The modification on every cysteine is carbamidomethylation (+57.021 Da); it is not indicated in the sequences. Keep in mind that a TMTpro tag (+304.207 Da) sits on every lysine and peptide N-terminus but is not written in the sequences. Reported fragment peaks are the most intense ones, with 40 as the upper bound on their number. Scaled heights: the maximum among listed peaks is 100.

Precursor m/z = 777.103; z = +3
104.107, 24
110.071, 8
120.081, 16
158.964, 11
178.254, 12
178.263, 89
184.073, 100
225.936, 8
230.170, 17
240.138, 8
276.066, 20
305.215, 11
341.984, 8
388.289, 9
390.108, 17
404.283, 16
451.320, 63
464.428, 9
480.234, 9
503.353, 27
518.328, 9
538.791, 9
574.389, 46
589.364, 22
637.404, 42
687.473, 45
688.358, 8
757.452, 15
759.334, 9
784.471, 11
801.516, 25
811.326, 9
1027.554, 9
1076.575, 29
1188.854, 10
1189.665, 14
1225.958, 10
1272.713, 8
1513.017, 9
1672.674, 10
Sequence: VVALNCDLIGDAFWK
Reliability: 99%
Modified residues: only the fixed ones | Monoisotopic mass: 2328.2797 Da | Share of listed intensity explained: 47% | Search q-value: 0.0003 | Protein's organism: Mus musculus | Precursor neutral mass: 2328.287 Da
Peak identities:
120.08 F immonium
276.07 int CD
305.22 cleaved tag
390.11 int NCD
404.28 b1
451.32 y1
503.35 b2
574.39 b3
637.40 y2
687.47 b4
784.47 y3
801.52 b5
1027.55 y6
1076.58 b7
1189.67 b8

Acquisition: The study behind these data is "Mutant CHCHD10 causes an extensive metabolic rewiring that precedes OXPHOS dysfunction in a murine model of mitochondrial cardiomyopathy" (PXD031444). The sample was obtained from Mus musculus. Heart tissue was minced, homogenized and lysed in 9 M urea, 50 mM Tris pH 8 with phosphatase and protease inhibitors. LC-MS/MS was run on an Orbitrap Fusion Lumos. Experimental condition: material: heart. Proteolytic enzyme: trypsin. For these measurements the instrument was Orbitrap Fusion Lumos and fragmentation was done by HCD.